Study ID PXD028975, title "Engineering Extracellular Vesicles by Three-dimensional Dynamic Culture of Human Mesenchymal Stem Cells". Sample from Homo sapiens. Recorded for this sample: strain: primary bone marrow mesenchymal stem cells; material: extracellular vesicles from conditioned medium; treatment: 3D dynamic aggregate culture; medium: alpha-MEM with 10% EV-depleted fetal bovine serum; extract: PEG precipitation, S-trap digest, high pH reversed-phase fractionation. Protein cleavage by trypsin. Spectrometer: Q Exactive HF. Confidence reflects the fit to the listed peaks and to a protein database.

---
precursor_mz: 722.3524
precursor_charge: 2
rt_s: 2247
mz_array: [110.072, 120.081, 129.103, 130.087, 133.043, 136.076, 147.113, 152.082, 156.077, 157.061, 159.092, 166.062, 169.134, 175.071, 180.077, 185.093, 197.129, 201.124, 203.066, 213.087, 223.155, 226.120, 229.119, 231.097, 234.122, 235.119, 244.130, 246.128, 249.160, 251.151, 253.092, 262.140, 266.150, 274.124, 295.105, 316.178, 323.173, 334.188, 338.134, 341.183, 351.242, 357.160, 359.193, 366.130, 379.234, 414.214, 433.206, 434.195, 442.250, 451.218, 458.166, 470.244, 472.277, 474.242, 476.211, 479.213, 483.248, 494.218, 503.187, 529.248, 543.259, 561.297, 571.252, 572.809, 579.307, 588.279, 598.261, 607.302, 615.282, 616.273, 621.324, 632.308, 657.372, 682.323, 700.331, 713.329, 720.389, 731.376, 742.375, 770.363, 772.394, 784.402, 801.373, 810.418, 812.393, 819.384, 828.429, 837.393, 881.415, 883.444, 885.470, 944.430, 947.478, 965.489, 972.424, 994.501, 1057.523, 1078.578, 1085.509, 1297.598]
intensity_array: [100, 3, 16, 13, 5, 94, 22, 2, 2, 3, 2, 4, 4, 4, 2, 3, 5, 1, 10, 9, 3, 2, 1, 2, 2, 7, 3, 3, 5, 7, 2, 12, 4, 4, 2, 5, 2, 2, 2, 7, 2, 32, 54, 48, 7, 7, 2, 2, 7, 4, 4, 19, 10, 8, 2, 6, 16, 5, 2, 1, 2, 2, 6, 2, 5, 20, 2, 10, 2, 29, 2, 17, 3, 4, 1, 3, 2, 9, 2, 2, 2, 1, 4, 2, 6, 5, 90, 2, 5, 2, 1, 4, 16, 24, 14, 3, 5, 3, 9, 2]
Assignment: SDYIHPVC(+57.02)LPDK - 0.99
Formula: C64H98N16O20S
Bonds covered: 10 of 11
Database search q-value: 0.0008
Observed mass: 1442.690 Da
Specificity: one end was not made by the enzyme
Marked peaks:
imm. H	110.072
y1-H2O	129.103
y1-NH3	130.087
imm. C(cam)	133.043
imm. Y	136.076
y1	147.113
internal PV-CO	169.134
a2	175.071
internal PD-CO	185.093
internal PV	197.129
b2	203.066
internal PD	213.087
internal IH-CO	223.155
internal HP	235.119
y2-H2O	244.130
internal C(+57.02)L-CO	246.128
internal IH	251.151
y2	262.140
internal C(+57.02)L	274.124
internal HPV	334.188
a3	338.134
y3-H2O	341.183
internal PVC(+57.02)	357.160
y3	359.193
b3	366.130
internal YIH	414.214
a4	451.218
internal PVC(+57.02)L	470.244
y4	472.277
y8-H2O 2+	474.242
b4	479.213
y8 2+	483.248
internal HPVC(+57.02)	494.218
b9 2+	543.259
a5	588.279
b5-H2O	598.261
y5-NH3	615.282
b5	616.273
y10 2+	621.324
y5	632.308
internal PVC(+57.02)LPD	682.323
b6	713.329
y6	731.376
a7	784.402
y7-H2O	810.418
b7	812.393
y7	828.429
a8	944.430
y8-H2O	947.478
y8	965.489
b8	972.424
y9	1078.578
b9	1085.509
b11	1297.598